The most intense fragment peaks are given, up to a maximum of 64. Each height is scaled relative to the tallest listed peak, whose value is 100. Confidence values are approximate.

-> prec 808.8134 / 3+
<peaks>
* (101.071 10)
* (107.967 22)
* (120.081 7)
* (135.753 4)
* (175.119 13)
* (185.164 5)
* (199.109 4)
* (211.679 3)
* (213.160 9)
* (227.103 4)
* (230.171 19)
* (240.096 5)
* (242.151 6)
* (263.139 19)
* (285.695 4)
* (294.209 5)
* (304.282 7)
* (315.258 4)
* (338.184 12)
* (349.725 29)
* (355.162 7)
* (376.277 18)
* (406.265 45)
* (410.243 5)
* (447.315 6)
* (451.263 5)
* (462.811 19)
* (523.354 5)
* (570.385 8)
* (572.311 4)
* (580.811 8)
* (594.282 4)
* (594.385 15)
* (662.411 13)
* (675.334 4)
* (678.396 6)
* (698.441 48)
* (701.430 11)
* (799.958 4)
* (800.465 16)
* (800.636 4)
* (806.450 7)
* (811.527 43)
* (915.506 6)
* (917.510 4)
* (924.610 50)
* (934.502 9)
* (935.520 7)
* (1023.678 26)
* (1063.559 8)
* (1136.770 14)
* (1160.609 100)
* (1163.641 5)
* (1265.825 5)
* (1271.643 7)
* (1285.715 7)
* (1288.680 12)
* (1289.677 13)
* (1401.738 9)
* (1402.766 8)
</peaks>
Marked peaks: y1 +R at 175.119, y2 +Y at 338.184, y3 +I at 451.263, y5 +LN at 678.396, y6 +Q at 806.450, y7 +Q at 934.502, y8 +E at 1063.559, y9 +P at 1160.609, y9²⁺ at 580.811, y10 +Q at 1288.680, y11 +L at 1401.738, b3 +(+229.16)-VLQ at 570.385, b4 +Q at 698.441, b5 +L at 811.527, b6 +L at 924.610, b7 +V at 1023.678, b8 +L at 1136.770, y10-NH3 at 1271.643, int LV-CO at 185.164, int PE-CO at 199.109, int LV at 213.160, int PE at 227.103, int LQ at 242.151, int QPE at 355.162, Q immonium at 101.071, intact tag at 230.171, y10 M+1 at 1289.677
Shortlist:
#1 (+229.16)-VLQQLLVLQPEQQLNIYR - confident
Modified residues: a TMT 6/10/11-plex tag on the N-terminus
Monoisotopic mass: 2423.4103 Da
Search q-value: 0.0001
Protein: Phosphatidate cytidylyltransferase 1 (Cds1, O35052)
Organism: Rattus norvegicus
Precursor neutral mass: 2423.418 Da

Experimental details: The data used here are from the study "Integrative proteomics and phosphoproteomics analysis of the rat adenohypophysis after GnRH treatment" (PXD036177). organism=Rattus norvegicus. Recorded for this sample: material: adenohypophysis; multiplexed conditions: negative control and GnRH (gonadorelin) treated. Protease for the digest: trypsin. Recorded with HCD fragmentation (instrument: Q Exactive HF).